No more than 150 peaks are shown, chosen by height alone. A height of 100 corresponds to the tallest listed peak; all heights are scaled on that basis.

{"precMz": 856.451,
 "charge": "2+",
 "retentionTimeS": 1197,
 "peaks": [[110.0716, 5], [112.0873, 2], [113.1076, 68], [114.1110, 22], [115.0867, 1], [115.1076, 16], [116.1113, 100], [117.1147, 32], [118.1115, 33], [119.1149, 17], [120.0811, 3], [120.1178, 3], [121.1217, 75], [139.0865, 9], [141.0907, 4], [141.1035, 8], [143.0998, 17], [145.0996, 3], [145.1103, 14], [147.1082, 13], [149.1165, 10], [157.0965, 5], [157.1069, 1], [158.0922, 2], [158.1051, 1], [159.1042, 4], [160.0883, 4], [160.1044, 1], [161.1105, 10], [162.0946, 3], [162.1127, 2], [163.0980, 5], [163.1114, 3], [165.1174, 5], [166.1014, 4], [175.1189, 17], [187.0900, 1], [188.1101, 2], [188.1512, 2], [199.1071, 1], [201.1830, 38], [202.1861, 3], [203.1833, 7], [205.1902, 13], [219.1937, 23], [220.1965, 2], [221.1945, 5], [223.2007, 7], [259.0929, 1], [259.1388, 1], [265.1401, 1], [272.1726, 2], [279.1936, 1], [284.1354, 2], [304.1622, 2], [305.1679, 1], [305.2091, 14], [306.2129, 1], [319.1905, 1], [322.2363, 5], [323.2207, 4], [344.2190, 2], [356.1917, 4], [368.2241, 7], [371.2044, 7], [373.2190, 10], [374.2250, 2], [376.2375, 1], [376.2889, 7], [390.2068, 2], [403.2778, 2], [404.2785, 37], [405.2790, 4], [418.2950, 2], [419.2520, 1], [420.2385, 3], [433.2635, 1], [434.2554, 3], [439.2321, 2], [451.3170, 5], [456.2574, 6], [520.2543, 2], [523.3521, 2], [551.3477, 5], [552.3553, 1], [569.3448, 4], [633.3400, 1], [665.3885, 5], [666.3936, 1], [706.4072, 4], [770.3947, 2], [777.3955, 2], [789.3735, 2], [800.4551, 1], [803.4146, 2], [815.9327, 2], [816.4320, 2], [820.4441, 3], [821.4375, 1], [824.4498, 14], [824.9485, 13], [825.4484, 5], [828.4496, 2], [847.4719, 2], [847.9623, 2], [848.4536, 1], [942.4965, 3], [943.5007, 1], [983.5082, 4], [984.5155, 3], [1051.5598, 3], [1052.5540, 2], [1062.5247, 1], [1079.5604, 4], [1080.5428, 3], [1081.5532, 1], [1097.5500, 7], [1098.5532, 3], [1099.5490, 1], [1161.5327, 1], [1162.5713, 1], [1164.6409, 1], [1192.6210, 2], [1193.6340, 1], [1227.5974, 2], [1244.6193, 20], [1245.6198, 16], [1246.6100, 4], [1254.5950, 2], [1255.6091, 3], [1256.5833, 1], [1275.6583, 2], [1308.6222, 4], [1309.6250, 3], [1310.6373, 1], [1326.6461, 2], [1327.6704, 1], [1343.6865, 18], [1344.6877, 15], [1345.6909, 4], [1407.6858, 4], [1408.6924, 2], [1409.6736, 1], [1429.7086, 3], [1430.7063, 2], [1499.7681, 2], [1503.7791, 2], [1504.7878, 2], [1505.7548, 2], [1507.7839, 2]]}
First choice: (+304.21)-VFNYNHLM(+15.99)PTR [confident]
Mods: an iTRAQ 8-plex tag on the N-terminus and oxidation on M8 | Molecular formula: C70[13C]7H118N21[15N]O20S | Calculated mass: 1710.8819 Da | Matched intensity: 61% | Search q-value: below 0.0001 | Protein's organism: Acanthochromis polyacanthus | Neutral mass: 1710.887 Da | Stretches of unproven order: P9-T10
Explained peaks:
y1 175.1189
y3 373.2190
y4 520.2543
y5 633.3400
y6 770.3947
y9 1161.5327
y10 1308.6222
b1 404.2785
b2 551.3477
b3 665.3885
b4 828.4496
b5 942.4965
b6 1079.5604
b7 1192.6210
y1-H2O 157.1069
y1-NH3 158.0922
y2-NH3 259.1388
y3-NH3 356.1917
y4-CH4SO 456.2574
y7-CH4SO 820.4441
y8-CH4SO 983.5082
y9-CH4SO 1097.5500
y10-CH4SO 1244.6193
b6-NH3 1062.5247
a1 376.2889
a2 523.3521
a4 800.4551
a6 1051.5598
a7 1164.6409
parent-CH4SO^2 824.4498
imm. H 110.0716
imm. R-NH3 112.0873
cleaved tag 305.2091
reporter ion 113.1076
reporter ion 114.1110
reporter ion 115.1076
reporter ion 116.1113
reporter ion 117.1147
reporter ion 118.1115
reporter ion 119.1149
reporter ion 120.1178
reporter ion 121.1217
cleaved tag iso1 306.2129
y3 iso1 374.2250
b1 iso1 405.2790
b2 iso1 552.3553
b3 iso1 666.3936
parent-CH4SO^2 iso1 824.9485
parent-CH4SO^2 iso2 825.4484
b5 iso1 943.5007
y8-CH4SO iso1 984.5155
a6 iso1 1052.5540
y9-CH4SO iso1 1098.5532
y9-CH4SO iso2 1099.5490
b7 iso1 1193.6340
y10-CH4SO iso1 1245.6198
y10 iso1 1309.6250
y10 iso2 1310.6373

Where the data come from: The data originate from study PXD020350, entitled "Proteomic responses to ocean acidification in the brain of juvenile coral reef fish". Taxonomy: Acanthochromis polyacanthus. The sample: material: whole brain; time: juvenile, 5 weeks old; extract: protein, tryptic peptides, SCX fractionated; mixed channels: control and elevated CO2 (short-term, long-term, inter-generational) for sensitive and tolerant parental phenotypes. The digest was prepared with trypsin. The experiment used Q Exactive HF as its mass spectrometer.